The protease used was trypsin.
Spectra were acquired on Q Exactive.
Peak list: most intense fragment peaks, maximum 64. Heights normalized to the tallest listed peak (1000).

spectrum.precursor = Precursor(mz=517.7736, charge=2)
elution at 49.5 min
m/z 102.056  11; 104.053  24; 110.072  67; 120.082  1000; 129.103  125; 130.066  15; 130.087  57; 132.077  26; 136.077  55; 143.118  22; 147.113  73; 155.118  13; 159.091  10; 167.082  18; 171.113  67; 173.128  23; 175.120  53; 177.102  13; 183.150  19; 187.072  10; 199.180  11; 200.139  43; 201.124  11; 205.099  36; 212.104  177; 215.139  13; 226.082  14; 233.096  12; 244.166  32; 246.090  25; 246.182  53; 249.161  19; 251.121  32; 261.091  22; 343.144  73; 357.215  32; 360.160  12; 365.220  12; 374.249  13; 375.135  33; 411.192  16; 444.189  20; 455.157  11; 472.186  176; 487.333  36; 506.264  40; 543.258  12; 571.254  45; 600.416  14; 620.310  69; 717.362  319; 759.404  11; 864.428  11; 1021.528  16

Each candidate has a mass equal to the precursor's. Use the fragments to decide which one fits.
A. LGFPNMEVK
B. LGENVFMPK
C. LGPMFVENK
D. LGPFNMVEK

A (LGFPNMEVK). Looking at matched b and y ions, we get 7 for A, 4 for B, 3 for C and 5 for D.

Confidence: secure, 99%
Interpreted peaks: imm. F = 120.082, y6 = 717.362, int(PN) = 212.104, int(PNME) = 472.186, y1-H2O = 129.103, int(PNM) = 343.144, y1 = 147.113, y5 = 620.310, b2 = 171.113, y1-NH3 = 130.087, y2 = 246.182, int(PNMEV) = 571.254, y4 = 506.264, int(GF) = 205.099, int(NME) = 375.135, y3-H2O = 357.215, int(NM) = 246.090, imm. M = 104.053, int(ME) = 261.091, a2 = 143.118, int(GF-CO) = 177.102, int(MEV) = 360.160, int(ME-CO) = 233.096, y7 = 864.428, imm. E = 102.056